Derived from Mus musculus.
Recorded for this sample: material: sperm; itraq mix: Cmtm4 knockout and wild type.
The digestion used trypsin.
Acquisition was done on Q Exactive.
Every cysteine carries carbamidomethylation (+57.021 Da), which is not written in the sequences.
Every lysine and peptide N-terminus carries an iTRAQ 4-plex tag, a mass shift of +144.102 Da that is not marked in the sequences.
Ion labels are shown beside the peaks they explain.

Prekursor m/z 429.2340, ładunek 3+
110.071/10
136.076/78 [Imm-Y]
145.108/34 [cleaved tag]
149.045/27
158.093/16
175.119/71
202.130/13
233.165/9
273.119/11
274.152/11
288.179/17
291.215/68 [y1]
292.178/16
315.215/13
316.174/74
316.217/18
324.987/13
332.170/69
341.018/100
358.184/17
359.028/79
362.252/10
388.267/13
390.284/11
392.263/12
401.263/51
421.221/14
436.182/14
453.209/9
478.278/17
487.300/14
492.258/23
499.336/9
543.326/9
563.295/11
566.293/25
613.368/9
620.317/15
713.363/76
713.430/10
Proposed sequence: ILSSDDYGK
ID confidence: 60%
Other possibilities: FSVPSCATK via the M+1 peak (10%)
Neutral mass: 1284.680 Da